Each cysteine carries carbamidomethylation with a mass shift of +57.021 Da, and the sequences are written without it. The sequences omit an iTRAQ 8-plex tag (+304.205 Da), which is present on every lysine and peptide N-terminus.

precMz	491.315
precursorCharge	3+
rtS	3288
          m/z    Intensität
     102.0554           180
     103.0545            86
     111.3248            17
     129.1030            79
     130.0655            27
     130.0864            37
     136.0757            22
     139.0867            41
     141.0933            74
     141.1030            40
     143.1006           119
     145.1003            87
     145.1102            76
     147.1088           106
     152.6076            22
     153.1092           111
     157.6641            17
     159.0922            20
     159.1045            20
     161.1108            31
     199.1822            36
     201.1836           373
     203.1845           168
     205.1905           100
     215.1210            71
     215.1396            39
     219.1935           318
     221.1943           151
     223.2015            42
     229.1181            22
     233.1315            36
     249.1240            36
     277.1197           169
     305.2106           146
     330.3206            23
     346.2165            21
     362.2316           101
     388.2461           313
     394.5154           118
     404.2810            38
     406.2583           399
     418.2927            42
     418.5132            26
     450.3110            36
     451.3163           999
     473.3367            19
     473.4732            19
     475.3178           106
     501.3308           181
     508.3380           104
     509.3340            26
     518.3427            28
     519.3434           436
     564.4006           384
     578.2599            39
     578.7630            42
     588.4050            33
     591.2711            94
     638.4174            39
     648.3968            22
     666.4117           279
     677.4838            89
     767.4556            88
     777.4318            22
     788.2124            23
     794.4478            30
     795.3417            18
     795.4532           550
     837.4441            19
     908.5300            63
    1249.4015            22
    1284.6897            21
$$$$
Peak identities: y1 (451.3163), y2 (564.4006), y3 (677.4838), b1 (406.2583), b2 (519.3434), b3 (666.4117), b4 (795.4532), b5 (908.5300), b2-H2O (501.3308), b3-H2O (648.3968), a3 (638.4174), a4 (767.4556), int FE-CO (249.1240), int FE (277.1197), E immonium (102.0554), whole tag (305.2106)
First choice: TIFEIIK
Confidence: 98%
Molecular formula: C56[13C]14H118N14[15N]2O17; Calculated mass: 1470.9271 Da; Matched intensity: 52%; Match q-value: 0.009; Order taken from the database: none

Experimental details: Origin (species): Prorocentrum donghaiense. Sample conditions: material: cells; medium: K medium in filtered seawater (30 psu); itraq mix: 19, 22, 25 and 28 °C, two biological replicates each. Protease: trypsin. Spectra from Q Exactive, fragmentation method HCD.